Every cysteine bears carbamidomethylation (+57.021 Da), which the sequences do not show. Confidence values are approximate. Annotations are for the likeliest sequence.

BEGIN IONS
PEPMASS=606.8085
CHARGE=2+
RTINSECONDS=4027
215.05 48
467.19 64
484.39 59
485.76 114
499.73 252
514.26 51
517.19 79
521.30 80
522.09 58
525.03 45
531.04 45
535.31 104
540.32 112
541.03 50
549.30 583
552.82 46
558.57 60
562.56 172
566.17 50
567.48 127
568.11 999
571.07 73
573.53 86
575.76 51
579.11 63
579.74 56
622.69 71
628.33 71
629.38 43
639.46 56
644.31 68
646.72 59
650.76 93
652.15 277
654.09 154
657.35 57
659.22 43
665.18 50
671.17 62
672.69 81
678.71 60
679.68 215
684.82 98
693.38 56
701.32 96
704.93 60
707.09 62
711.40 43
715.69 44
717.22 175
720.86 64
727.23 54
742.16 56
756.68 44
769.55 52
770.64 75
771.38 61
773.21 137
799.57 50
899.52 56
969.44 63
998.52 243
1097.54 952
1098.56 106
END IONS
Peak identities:
- y2 +VP, 215.05
- y6, 672.69
- y7 +P, 769.55
- b8, 899.52
- b9 +V, 998.52
- b9++, 499.73
- y10-H2O++ or b10-H2O++, 540.32
- y10++ or b10++, 549.30
- y10 or b10, 1097.54
Sequence: DDVNPTKEVVP
Confidence in the match: near certain
Chemical formula: C52H85N13O20
Calculated monoisotopic mass: 1211.6034 Da
Mass error: -0.8 ppm
Share of listed intensity explained: 31%
Bonds covered: 4 of 10
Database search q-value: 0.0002
Neutral mass: 1211.602 Da
Residues the ladder does not order: D1-N4, T6-E8, V10-P11

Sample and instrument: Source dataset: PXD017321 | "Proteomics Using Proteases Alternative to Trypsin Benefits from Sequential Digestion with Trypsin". The sample was taken from Schizosaccharomyces pombe OY26. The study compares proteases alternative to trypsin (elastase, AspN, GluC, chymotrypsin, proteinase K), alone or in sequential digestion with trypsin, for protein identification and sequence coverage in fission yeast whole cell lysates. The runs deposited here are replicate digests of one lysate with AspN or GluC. Recorded for this sample: strain: oy26; material: whole cell lysate; extract: in-gel digest with AspN. For digestion, Asp-N was used. For these measurements the instrument was LTQ Orbitrap Elite and fragmentation was done by CID. Fragments were measured at unit resolution, so match them within 0.5 m/z.